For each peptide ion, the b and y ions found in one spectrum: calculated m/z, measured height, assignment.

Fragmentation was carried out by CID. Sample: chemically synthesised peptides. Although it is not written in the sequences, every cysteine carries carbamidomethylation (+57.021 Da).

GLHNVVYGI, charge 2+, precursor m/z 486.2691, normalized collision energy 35
m=171.113 i=2 b2
m=189.123 i=30 y2
m=308.172 i=1 b3
m=352.187 i=74 y3
m=392.211 i=4 b7^2
m=420.722 i=19 b8^2
m=422.215 i=2 b4
m=451.255 i=8 y4
m=521.283 i=11 b5
m=620.352 i=100 b6
m=783.415 i=73 b7
m=840.436 i=27 b8

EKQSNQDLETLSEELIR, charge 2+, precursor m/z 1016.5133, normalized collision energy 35
m=386.203 i=8 b3
m=401.287 i=15 y3
m=472.228 i=5 b8^2
m=473.235 i=3 b4
m=530.330 i=26 y4
m=587.278 i=4 b5
m=601.835 i=5 y10^2
m=659.372 i=14 y5
m=687.331 i=1 b12^2
m=715.337 i=8 b6
m=723.378 i=27 y12^2
m=746.404 i=100 y6
m=751.852 i=4 b13^2
m=780.399 i=3 y13^2
m=816.373 i=1 b14^2
m=823.915 i=3 y14^2
m=830.364 i=23 b7
m=859.488 i=34 y7
m=872.915 i=4 b15^2
m=887.945 i=11 y15^2
m=929.457 i=3 b16^2
m=943.448 i=12 b8
m=951.992 i=50 y16^2
m=960.536 i=73 y8
m=1072.491 i=20 b9
m=1089.579 i=66 y9
m=1173.538 i=5 b10
m=1202.663 i=68 y10
m=1286.622 i=9 b11
m=1317.690 i=55 y11
m=1373.654 i=3 b12
m=1445.748 i=26 y12
m=1502.697 i=5 b13
m=1559.791 i=20 y13
m=1631.740 i=8 b14
m=1646.823 i=34 y14
m=1744.824 i=1 b15
m=1774.882 i=5 y15
m=1857.908 i=7 b16

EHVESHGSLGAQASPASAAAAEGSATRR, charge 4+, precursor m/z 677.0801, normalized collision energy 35
m=267.109 i=3 b2
m=324.183 i=2 y6^2
m=366.177 i=3 b3
m=424.223 i=1 y8^2
m=432.268 i=3 y3
m=439.229 i=11 y14^3
m=468.239 i=5 y15^3
m=488.728 i=7 b9^2
m=495.220 i=2 b4
m=517.239 i=10 b10^2
m=520.246 i=1 b16^3
m=530.778 i=3 y11^2
m=534.605 i=8 y17^3
m=549.257 i=1 b17^3
m=552.757 i=22 b11^2
m=558.284 i=2 y18^3
m=572.936 i=2 b18^3
m=574.294 i=6 y12^2
m=577.291 i=3 y19^3
m=582.252 i=1 b5
m=590.337 i=2 y5
m=609.813 i=7 y13^2
m=614.985 i=6 y20^3
m=616.786 i=22 b12^2
m=620.294 i=3 b20^3
m=643.996 i=32 y21^3
m=647.358 i=2 y6
m=652.305 i=26 b13^2
m=658.339 i=91 y14^2
m=663.003 i=6 y22^3
m=686.987 i=9 b22^3
m=695.821 i=10 b14^2
m=701.855 i=94 y15^2
m=708.690 i=3 y23^3
m=719.311 i=3 b6
m=737.374 i=100 y16^2
m=744.347 i=2 b15^2
m=758.684 i=2 b25^3
m=776.401 i=1 y7
m=779.866 i=3 b16^2
m=780.714 i=13 y25^3
m=801.403 i=50 y17^2
m=813.737 i=22 y26^3
m=836.922 i=18 y18^2
m=844.401 i=2 b27^3
m=858.900 i=1 b18^2
m=859.424 i=1 y27^3
m=863.364 i=2 b8
m=865.432 i=38 y19^2
m=921.974 i=6 y20^2
m=965.490 i=2 y21^2
m=976.448 i=3 b9
m=994.001 i=2 y22^2
m=1033.470 i=2 b10
m=1104.507 i=3 b11
m=1106.047 i=2 y24^2

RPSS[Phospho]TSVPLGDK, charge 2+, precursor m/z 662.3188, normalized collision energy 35
m=254.161 i=92 b2
m=262.140 i=3 y2
m=319.161 i=11 y3
m=341.193 i=4 b3
m=348.639 i=2 b6^2
m=358.203 i=2 y7^2
m=398.173 i=6 b7^2
m=432.245 i=4 y4
m=492.226 i=6 y9^2
m=503.242 i=2 b9^2
m=508.192 i=3 b4
m=529.298 i=100 y5
m=531.753 i=9 b10^2
m=535.742 i=8 y10^2
m=584.268 i=5 y11^2
m=589.266 i=4 b11^2
m=609.239 i=21 b5
m=628.366 i=38 y6
m=696.271 i=2 b6
m=715.398 i=7 y7
m=795.340 i=14 b7
m=816.446 i=2 y8
m=892.392 i=3 b8
m=983.445 i=9 y9
m=1005.477 i=4 b9
m=1062.498 i=2 b10
m=1070.477 i=76 y10
m=1167.529 i=3 y11
m=1177.525 i=6 b11

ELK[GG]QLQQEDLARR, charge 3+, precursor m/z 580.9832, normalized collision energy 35
m=243.134 i=1 b2
m=258.174 i=7 y4^2
m=315.688 i=2 y5^2
m=380.209 i=2 y6^2
m=444.238 i=5 y7^2
m=485.272 i=3 b3
m=508.268 i=13 y8^2
m=515.341 i=1 y4
m=556.291 i=100 b8^2
m=564.810 i=18 y9^2
m=628.839 i=29 y10^2
m=749.908 i=7 y11^2

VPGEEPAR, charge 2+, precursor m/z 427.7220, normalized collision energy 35
m=197.128 i=3 b2
m=343.209 i=5 y3
m=378.188 i=100 y7^2
m=383.193 i=3 b4
m=472.251 i=4 y4
m=512.235 i=2 b5
m=601.294 i=1 y5
m=658.315 i=18 y6
m=755.368 i=5 y7

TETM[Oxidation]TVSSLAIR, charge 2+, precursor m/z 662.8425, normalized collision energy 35
m=231.098 i=6 b2
m=288.203 i=10 y2
m=332.145 i=6 b3
m=359.240 i=17 y3
m=423.756 i=4 y8^2
m=472.324 i=9 y4
m=479.181 i=5 b4
m=497.273 i=3 y9^2
m=547.797 i=96 y10^2
m=559.356 i=21 y5
m=580.228 i=7 b5
m=612.319 i=7 y11^2
m=646.388 i=100 y6
m=679.297 i=21 b6
m=745.457 i=28 y7
m=766.329 i=17 b7
m=846.504 i=34 y8
m=853.361 i=3 b8
m=966.445 i=5 b9
m=993.540 i=16 y9
m=1037.482 i=6 b10
m=1094.587 i=17 y10
m=1150.566 i=16 b11

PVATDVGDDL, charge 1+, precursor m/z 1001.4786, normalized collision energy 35
m=369.213 i=5 b4
m=419.177 i=1 y4
m=484.240 i=32 b5
m=518.246 i=7 y5
m=583.309 i=34 b6
m=633.273 i=8 y6
m=640.330 i=9 b7
m=734.320 i=19 y7
m=755.357 i=61 b8
m=805.357 i=16 y8
m=870.384 i=100 b9
m=904.426 i=4 y9

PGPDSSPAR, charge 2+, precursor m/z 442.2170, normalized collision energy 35
m=155.081 i=7 b2
m=175.119 i=2 y1
m=252.134 i=1 b3
m=343.209 i=7 y3
m=365.180 i=100 y7^2
m=367.161 i=39 b4
m=393.691 i=13 y8^2
m=430.241 i=14 y4
m=454.193 i=2 b5
m=517.273 i=53 y5
m=541.225 i=1 b6
m=632.300 i=9 y6
m=709.315 i=1 b8
m=729.353 i=25 y7
m=786.374 i=22 y8